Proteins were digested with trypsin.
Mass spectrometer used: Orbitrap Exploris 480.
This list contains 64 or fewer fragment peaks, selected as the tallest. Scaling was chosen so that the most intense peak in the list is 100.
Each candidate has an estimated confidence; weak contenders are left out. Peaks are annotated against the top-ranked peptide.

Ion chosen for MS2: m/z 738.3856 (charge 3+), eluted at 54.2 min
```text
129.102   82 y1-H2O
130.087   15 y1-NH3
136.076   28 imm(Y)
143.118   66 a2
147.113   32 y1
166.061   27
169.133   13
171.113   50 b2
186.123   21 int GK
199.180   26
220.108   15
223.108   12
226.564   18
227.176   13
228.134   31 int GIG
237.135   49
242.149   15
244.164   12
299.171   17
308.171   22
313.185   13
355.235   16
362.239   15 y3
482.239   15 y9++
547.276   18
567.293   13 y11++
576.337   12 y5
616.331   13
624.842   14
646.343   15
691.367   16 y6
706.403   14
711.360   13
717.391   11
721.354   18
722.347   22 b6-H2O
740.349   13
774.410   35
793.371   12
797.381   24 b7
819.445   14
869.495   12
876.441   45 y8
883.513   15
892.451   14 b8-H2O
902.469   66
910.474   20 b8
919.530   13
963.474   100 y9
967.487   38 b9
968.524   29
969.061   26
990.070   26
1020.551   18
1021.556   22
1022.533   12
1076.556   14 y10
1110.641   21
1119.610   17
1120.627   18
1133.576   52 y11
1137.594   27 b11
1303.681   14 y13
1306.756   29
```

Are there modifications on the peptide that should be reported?
No modifications to list.

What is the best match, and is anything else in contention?
LGKDYYGIGLGISGQDDVSKK
Assignment confidence: firm, 99%

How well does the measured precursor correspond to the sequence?
The deviation from the calculated m/z of 738.3865 is -1.2 ppm.

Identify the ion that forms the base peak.
mz=963.474; ion=y9; description=the last 9 residues (SGQDDVSKK), charge 1+

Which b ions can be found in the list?
b2, b7, b8, b9 and b11.

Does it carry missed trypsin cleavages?
2 left uncut: after K3 and K20.